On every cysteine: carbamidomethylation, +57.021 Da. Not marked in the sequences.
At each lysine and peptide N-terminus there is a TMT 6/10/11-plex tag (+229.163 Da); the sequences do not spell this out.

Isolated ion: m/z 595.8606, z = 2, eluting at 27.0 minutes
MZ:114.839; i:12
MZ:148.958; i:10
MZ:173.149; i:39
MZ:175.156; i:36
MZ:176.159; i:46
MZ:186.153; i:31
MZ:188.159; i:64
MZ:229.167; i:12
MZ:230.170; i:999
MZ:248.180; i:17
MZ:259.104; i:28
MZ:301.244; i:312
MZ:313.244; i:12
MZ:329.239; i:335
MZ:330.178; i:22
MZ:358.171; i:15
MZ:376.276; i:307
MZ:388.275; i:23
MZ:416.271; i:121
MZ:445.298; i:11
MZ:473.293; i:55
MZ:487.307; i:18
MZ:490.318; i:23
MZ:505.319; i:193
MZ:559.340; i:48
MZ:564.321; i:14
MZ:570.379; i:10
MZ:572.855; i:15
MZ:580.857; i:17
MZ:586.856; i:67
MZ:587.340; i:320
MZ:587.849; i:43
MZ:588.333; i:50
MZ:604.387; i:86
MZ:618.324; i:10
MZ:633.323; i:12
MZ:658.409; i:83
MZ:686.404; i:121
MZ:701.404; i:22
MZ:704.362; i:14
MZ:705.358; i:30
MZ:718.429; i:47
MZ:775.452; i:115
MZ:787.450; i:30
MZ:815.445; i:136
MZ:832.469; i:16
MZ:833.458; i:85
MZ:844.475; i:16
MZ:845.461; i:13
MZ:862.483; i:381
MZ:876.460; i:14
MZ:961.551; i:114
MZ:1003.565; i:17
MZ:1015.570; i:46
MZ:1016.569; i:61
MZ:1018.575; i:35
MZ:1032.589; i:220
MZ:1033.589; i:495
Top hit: VSGNVEK, 99%
PTMs: only the fixed ones
Precursor error: -0.5 ppm
Intensity explained: 70%
Bonds covered: 6 of 6
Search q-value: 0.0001
Measured neutral mass: 1189.707 Da
Order not shown by the fragments: none
Assigned peaks:
- 230.170: whole tag
- 259.104: int(SGN)
- 301.244: a1
- 329.239: b1
- 358.171: int(SGNV)
- 376.276: y1
- 388.275: a2
- 416.271: b2
- 445.298: a3
- 473.293: b3
- 487.307: y2-H2O
- 505.319: y2
- 559.340: a4
- 586.856: parent-H2O(2+)
- 587.340: b4
- 604.387: y3
- 658.409: a5
- 686.404: b5
- 701.404: y4-NH3
- 718.429: y4
- 775.452: y5
- 787.450: a6
- 815.445: b6
- 844.475: y6-H2O
- 845.461: y6-NH3
- 862.483: y6

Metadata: The study's record names Homo sapiens and Mus musculus. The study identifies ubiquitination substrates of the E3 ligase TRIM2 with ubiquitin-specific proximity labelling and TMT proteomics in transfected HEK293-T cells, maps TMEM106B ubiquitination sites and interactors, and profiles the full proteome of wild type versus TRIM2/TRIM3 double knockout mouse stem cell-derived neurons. Sample conditions: method: TMT isobaric labelling, high pH reversed-phase fractionation, nanoLC-MS/MS DDA; fraction: fraction 11. Peptides were produced with trypsin as the protease. Fragmentation method: HCD.